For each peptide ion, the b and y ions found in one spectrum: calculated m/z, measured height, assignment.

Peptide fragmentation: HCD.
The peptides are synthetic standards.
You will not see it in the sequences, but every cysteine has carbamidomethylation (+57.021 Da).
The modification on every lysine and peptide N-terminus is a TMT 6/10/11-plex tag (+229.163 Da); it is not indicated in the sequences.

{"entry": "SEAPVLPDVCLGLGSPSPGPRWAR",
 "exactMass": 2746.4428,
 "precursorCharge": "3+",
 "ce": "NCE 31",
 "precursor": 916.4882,
 "productMz": [175.119,317.202,420.235,432.235,446.245,512.278,517.282,555.794,584.305,614.335,669.357,685.389,713.403,725.899,826.487,855.449,961.489,1018.031,1023.548,1038.567,1110.580,1116.091,1137.635,1151.610,1158.615,1167.602,1216.131,1251.654,1287.173,1297.666,1410.750],
 "h": [18,6,10,4,22,8,29,3,3,3,4,4,19,2,50,100,14,4,7,42,5,32,6,29,3,6,9,4,18,33,3],
 "label": ["y1","b1","y7++","y3","b2","y9++","b3","y10++","y11++","b4","y13++","y5","b5","y14++","b6","y16++","y18++","y19++","y9","b8","y10","y21++","b9","y22++","b21++","y11","y23++","b22++","b23++","b10","b11"]}

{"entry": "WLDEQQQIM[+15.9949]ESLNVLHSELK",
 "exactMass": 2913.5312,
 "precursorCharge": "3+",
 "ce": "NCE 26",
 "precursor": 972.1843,
 "productMz": [376.276,416.250,421.750,478.292,489.360,527.827,529.334,584.848,618.402,641.390,644.361,684.906,705.434,749.427,773.403,822.945,842.493,879.487,901.462,955.577],
 "h": [47,17,51,19,31,6,16,12,27,7,33,11,100,6,22,6,95,3,30,57],
 "label": ["y1","b1","y5++","y6++","y2","y7++","b2","y8++","y3","y9++","b3","y10++","y4","y11++","b4","y12++","y5","y13++","b5","y6"]}

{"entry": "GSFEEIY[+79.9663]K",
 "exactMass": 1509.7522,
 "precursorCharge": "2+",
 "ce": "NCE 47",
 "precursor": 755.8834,
 "productMz": [287.192,374.224,376.276,521.292,619.305,650.335,732.389,779.377,892.461],
 "h": [78,100,65,48,23,91,7,78,13],
 "label": ["b1","b2","y1","b3","y2","b4","y3","b5","b6"]}

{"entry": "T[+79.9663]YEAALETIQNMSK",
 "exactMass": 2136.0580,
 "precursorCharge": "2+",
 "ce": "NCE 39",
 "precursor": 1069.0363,
 "productMz": [376.276,411.184,463.308,574.248,594.348,703.290,708.391,774.327,836.450,845.364,949.534,958.448,1050.582,1087.491,1179.624,1292.708,1363.745,1434.782,1563.825,1726.888],
 "h": [100,39,85,7,48,19,60,20,62,15,23,7,36,7,33,20,17,10,8,10],
 "label": ["y1","b1","y2","b2","y3","b3","y4","b4","y5","b5","y6","b6","y7","b7","y8","y9","y10","y11","y12","y13"]}

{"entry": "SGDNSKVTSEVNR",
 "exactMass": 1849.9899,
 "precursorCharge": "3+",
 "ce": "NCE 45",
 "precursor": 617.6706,
 "productMz": [175.119,289.162,317.202,388.230,489.251,524.295,573.830,603.294,604.305,667.869,681.881,705.353,732.391,767.905,804.421,838.946],
 "h": [100,18,18,44,86,40,18,17,21,33,27,22,38,17,20,17],
 "label": ["y1","y2","b1","y3","b3","b6++","b7++","b4","y5","b9++","y10++","y6","b10++","y12++","y7","b12++"]}